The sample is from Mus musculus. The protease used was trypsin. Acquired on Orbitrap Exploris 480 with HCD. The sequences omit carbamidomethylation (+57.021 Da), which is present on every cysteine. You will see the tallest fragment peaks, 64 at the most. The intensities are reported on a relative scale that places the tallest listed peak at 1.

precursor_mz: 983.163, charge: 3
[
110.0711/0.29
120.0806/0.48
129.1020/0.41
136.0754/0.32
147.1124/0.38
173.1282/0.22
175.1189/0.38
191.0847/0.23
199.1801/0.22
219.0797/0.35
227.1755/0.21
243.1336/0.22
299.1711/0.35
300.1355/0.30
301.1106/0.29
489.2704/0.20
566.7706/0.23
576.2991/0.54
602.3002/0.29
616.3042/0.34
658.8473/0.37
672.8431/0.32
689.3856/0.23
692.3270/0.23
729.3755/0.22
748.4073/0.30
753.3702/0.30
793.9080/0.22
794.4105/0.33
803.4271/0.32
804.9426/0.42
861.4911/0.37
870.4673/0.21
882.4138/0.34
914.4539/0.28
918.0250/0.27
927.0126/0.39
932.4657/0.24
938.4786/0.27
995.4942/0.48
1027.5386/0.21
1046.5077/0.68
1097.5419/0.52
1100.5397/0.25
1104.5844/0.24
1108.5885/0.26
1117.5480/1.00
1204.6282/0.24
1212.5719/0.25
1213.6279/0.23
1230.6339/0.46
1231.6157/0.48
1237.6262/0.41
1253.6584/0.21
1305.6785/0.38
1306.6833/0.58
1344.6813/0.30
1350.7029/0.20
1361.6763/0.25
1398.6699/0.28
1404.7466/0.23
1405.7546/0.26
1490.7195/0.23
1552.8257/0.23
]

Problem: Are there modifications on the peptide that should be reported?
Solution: None.

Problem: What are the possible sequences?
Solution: MSVGDKDKGVDVIIEMLANENLSNDLK (99%)

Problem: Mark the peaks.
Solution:
y10 1117.5480
y9 1046.5077
y24-H2O^2 1306.6833
y5 576.2991
b12 1231.6157
y11 1230.6339
y1-H2O 129.1020
y1 147.1124
int(LAN) 299.1711
b2 219.0797
b12^2 616.3042
b15^2+i 794.4105
b13^2 672.8431
y7 803.4271
b3-H2O 300.1355
b13 1344.6813
y8-H2O 914.4539
y12 1361.6763
y8 932.4657
a2 191.0847
y13 1490.7195
y6 689.3856
b11^2 566.7706
int(II-CO) 199.1801
b15^2 793.9080
int(IE) 243.1336
int(II) 227.1755
y4 489.2704

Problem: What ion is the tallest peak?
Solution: mz=1117.5480; ion=y10; description=the last 10 residues (ANENLSNDLK), charge 1+